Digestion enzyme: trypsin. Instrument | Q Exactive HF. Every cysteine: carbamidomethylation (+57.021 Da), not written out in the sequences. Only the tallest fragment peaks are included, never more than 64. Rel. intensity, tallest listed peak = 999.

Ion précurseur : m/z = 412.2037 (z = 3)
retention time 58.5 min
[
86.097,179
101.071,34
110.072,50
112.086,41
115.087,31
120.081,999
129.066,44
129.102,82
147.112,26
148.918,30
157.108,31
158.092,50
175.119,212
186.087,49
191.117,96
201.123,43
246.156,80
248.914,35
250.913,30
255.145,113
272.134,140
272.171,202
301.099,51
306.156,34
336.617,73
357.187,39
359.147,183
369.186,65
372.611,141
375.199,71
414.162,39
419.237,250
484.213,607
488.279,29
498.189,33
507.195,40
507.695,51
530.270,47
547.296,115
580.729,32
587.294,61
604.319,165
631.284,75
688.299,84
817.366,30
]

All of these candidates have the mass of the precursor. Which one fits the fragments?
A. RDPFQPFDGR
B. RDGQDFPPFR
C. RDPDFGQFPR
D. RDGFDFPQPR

(C)
The number of matched b and y ions is 3 for A, 3 for B, 10 for C and 3 for D.

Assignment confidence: 99%
Annotation:
ion	m/z
Q immonium	101.071
R-NH3 immonium	112.086
F immonium	120.081
y1-H2O+	157.108
y1-NH3+	158.092
y1+	175.119
int(GQ)	186.087
y2-NH3+	255.145
b2+	272.134
y2+	272.171
b3+	369.186
y3+	419.237
b4+	484.213
y4-NH3+	530.270
y4+	547.296
y5-NH3+	587.294
y5+	604.319
b5+	631.284
b6+	688.299